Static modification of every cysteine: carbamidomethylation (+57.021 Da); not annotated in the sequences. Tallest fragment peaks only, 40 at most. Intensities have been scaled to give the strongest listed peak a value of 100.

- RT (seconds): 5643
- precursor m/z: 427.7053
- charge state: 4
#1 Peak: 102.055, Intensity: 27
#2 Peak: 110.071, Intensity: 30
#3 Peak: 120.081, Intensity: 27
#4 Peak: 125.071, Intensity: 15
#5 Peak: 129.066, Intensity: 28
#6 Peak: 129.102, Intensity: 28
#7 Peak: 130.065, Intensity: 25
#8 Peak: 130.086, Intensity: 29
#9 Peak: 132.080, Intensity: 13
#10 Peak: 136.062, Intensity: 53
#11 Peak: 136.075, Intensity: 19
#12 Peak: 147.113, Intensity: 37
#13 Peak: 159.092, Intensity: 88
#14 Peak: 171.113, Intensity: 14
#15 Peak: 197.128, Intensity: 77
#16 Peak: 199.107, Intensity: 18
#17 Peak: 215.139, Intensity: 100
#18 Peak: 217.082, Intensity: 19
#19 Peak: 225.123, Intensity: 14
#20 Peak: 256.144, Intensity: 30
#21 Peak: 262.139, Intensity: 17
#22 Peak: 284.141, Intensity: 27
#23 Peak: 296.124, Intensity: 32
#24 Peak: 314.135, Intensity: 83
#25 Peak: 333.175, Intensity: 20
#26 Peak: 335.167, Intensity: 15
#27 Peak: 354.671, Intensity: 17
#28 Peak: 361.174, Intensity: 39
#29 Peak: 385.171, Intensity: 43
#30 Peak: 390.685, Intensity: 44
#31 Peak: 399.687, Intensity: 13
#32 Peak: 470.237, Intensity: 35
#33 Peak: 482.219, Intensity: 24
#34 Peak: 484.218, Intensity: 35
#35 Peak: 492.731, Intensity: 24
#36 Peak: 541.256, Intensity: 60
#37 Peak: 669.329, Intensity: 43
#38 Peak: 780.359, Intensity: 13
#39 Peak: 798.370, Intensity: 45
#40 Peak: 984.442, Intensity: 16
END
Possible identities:
1. EIPTDAPWEAQHADK | 0.99
Mods: none
Elemental formula: C75H110N20O26
Mass error: +1.2 ppm
Matched intensity: 79%
Bonds covered: 8 of 14
Source protein: Amine oxidase [flavin-containing] A (MAOA, P21397)
Position in protein: 137-151
Species: Homo sapiens
Order not shown by the fragments: E1-A6, A10-Q11
What each peak is: 102.055 (a1), 110.071 (imm. H), 129.102 (y1-18), 130.086 (y1-17), 147.113 (y1), 159.092 (imm. W), 171.113 (int(PT-28)), 199.107 (int(PT)), 215.139 (a2), 217.082 (int(TD)), 225.123 (b2-18), 256.144 (int(PW-28)), 262.139 (y2), 284.141 (int(PW)), 296.124 (int(PTD-18)), 314.135 (int(PTD)), 333.175 (y3), 335.167 (y6^2), 361.174 (y9^3), 385.171 (int(PTDA)), 390.685 (y7-18^2), 399.687 (y7^2), 470.237 (y4), 482.219 (int(PTDAP)), 484.218 (y8-17^2), 492.731 (y8^2), 541.256 (y9^2), 669.329 (y6), 780.359 (y7-18), 798.370 (y7), 984.442 (y8)

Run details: Organism of origin: Homo sapiens. Conditions of this sample: material: colorectal tissue, microdissected cells (FFPE); clinical group: adenoma. The sample was digested using trypsin. Fragmentation | HCD.